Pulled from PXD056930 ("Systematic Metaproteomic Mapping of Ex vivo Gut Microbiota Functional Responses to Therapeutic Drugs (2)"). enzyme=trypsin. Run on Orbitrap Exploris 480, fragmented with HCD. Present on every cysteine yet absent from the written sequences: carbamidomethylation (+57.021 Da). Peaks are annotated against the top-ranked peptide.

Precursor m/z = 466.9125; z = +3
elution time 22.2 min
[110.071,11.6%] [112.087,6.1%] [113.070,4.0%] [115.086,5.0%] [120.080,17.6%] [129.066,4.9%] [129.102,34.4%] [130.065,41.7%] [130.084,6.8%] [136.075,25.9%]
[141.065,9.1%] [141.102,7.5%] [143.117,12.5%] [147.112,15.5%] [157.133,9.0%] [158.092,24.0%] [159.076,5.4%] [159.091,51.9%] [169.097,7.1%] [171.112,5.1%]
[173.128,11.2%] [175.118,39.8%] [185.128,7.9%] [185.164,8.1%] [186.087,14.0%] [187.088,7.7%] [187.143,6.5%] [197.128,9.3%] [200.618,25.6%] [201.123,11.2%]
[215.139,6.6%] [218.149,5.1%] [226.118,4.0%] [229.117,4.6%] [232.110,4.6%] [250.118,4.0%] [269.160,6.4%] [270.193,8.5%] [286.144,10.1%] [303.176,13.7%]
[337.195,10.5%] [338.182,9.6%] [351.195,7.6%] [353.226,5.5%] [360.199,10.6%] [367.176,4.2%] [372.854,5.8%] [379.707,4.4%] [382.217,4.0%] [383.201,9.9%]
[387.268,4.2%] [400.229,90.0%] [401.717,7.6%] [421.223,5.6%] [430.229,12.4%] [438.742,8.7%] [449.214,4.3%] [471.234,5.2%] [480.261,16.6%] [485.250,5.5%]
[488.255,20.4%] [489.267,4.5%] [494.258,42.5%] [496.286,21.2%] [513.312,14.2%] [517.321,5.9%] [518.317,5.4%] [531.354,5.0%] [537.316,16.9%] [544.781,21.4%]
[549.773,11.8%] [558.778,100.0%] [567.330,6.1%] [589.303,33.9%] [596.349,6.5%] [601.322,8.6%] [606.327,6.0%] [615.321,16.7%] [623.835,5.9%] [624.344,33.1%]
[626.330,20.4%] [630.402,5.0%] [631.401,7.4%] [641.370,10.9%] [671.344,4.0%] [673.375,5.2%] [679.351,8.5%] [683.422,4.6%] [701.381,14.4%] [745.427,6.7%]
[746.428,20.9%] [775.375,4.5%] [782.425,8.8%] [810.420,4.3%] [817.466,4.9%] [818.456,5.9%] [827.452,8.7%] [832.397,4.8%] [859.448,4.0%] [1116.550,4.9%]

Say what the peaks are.
175.118 = y_1; 360.199 = y_3; 488.255 = y_4; 589.303 = y_5; 775.375 = y_6; 832.397 = y_7; 270.193 = b_2; 496.286 = b_4; 567.330 = b_5; 624.344 = b_6; 810.420 = b_7; 158.092 = y_1-NH3; 471.234 = y_4-NH3; 606.327 = b_6-H2O; 596.349 = a_6; 782.425 = a_7; 112.087 = immonium R-NH3; 159.091 = immonium W

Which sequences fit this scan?
RLPEAGWTQNAR (99%)

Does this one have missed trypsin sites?
Missed cleavages: 1; C-terminal to R1.

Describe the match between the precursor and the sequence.
That is an error of -0.5 ppm, since the calculated m/z is 466.9127.

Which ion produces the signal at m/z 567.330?
The peak at m/z 567.330 is b_5: the first 5 residues (RLPEA), charge 1+.